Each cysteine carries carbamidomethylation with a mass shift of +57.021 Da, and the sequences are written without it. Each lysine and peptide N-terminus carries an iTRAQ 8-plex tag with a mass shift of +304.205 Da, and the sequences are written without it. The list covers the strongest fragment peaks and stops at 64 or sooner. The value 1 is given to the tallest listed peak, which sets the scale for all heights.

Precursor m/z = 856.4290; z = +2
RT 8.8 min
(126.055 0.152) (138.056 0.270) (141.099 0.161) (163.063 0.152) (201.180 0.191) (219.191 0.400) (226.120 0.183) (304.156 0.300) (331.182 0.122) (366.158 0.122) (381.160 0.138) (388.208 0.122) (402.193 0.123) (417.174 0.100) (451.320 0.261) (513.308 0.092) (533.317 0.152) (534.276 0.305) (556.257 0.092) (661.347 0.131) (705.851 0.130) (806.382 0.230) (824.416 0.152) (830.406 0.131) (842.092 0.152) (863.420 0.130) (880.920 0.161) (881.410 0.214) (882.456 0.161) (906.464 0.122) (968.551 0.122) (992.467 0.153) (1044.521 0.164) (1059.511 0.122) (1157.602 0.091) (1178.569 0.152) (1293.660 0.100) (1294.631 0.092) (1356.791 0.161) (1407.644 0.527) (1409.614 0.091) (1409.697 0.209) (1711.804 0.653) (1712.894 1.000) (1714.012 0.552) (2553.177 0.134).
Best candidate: GGDVSWHIHDER (prob. 0.99)
Modifications: only the fixed ones; Molecular formula: C67[13C]7H110N23[15N]O23; Mass error: +3.1 ppm; Cleavages seen: 6 of 11; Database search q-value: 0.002; Precursor neutral mass: 1710.843 Da; Order not fixed by the main ion series: G1-D3, V4-S5, H7-I8, E11-R12
Fragment matches: 534.276 is b3+, 304.156 is y2+, 806.382 is y6+, 992.467 is y7+, 1178.569 is y9+, 906.464 is b6+, 1293.660 is b9+, 556.257 is y4+

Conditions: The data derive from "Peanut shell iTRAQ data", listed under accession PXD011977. Species sampled: Arachis hypogaea. The sample: run type: fraction series; material: shell; extract: high-pH reversed-phase peptide fraction; itraq channels: mixed treatment conditions. The sample was digested using trypsin. Which instrument? TripleTOF 5600.